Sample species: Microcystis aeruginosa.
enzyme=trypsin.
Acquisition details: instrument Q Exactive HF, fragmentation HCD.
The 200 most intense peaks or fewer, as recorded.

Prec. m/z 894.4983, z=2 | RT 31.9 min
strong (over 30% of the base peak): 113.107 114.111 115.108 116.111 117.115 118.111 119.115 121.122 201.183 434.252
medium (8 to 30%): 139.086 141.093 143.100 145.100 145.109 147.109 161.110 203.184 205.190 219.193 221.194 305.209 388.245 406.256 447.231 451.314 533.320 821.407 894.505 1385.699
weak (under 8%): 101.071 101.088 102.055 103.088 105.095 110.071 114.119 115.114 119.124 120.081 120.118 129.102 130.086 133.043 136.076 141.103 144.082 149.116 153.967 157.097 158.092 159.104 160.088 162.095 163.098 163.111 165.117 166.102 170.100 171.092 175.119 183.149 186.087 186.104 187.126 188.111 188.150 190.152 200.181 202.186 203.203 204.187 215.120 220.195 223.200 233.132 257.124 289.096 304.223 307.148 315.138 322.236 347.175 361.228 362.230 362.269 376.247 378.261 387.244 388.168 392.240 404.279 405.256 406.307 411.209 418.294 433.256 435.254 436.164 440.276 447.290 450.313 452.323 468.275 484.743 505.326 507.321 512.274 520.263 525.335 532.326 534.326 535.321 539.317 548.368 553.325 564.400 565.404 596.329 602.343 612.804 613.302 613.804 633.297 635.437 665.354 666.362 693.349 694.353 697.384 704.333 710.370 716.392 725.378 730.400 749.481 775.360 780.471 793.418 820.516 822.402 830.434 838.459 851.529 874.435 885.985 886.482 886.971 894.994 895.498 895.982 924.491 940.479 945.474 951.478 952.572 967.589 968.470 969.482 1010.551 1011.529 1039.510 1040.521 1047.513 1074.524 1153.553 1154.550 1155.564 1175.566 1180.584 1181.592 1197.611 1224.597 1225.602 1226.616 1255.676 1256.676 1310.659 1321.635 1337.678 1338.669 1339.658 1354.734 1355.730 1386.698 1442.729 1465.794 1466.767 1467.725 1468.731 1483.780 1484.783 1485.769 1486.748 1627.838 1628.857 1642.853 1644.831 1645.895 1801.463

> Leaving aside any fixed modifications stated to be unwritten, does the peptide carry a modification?
Reportable modification: yes; an iTRAQ 8-plex tag on the N-terminus, carbamidomethylation on C3 and an iTRAQ 8-plex tag on K10.

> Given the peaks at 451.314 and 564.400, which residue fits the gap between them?
The spacing comes out at 113.086. That corresponds to leucine or isoleucine (L/I), residue mass 113.084.

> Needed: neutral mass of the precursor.
Evaluating 2 × (m/z − 1.00728) gives 1786.982 Da.

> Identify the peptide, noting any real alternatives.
{"[iTRAQ8plex]-EVC[Carbamidomethyl]QFANALK[iTRAQ8plex]": "99%"}

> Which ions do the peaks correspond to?
Q immonium	101.071
E immonium	102.055
reporter	113.107
reporter	114.111
reporter	114.119
reporter	115.108
reporter	115.114
reporter	116.111
reporter	117.115
reporter	118.111
reporter	119.115
reporter	120.118
reporter	121.122
C(cam) immonium	133.043
int ANA	257.124
cleaved tag	305.209
a1	406.256
b1	434.252
b1+i	435.254
int C[Carbamidomethyl]QF	436.164
y1	451.314
a2	505.326
b2	533.320
b2+i	534.326
y2	564.400
y2+i	565.404
y3	635.437
a3	665.354
a3+i	666.362
b3	693.349
b3+i	694.353
y4	749.481
a4	793.418
y5	820.516
b4	821.407
precursor-NH3^2	885.985
precursor-NH3^2+i	886.482
a5	940.479
y6	967.589
b5	968.470
b5+i	969.482
b6	1039.510
b6+i	1040.521
b7	1153.553
b7+i	1154.550
b8	1224.597
b8+i	1225.602
b8+2i	1226.616
y8	1255.676
y8+i	1256.676
b9	1337.678
y9	1354.734
y9+i	1355.730

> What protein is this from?
Acetyl-coenzyme A synthetase (acsA, B0JJ36), residues 123 to 132.

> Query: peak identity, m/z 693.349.
The signal at m/z 693.349 corresponds to b3, namely the first 3 residues (EVC), charge 1+.

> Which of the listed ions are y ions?
y1, y2, y3, y4, y5, y6, y8 and y9.